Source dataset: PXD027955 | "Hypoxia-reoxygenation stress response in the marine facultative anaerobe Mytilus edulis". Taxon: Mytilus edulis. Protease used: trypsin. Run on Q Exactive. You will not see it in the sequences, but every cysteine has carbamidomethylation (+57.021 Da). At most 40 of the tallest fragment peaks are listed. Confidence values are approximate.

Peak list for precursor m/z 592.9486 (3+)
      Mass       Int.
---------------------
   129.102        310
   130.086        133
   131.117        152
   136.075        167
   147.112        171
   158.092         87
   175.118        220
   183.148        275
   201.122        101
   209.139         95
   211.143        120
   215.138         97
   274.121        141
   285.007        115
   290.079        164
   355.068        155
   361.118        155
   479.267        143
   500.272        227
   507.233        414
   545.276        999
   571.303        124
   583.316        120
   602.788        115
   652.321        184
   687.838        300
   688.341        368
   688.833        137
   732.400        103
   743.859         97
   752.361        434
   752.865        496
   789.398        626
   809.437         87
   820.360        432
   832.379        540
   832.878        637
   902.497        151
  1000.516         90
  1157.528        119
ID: ICEAVDLRPTDCATR
Match confidence: near certain, 99%
Formula: C71H121N23O26S2 | Theoretical neutral mass: 1775.8295 Da | Explained intensity: 59% | Bonds covered: 9 of 14 | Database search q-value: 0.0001 | Order not fixed by the main ion series: L7-R8, P9-D11, C12-T14
Labelled peaks:
ion	m/z
y1	175.118
y4	507.233
y7	820.360
y9++	545.276
y10++	602.788
y11++	652.321
y12++	687.838
y13++	752.361
y14++	832.379
b2	274.121
y1-NH3	158.092
int(CE)	290.079
int(CEA)	361.118
y12++ iso1	688.341
y13++ iso1	752.865
y14++ iso1	832.878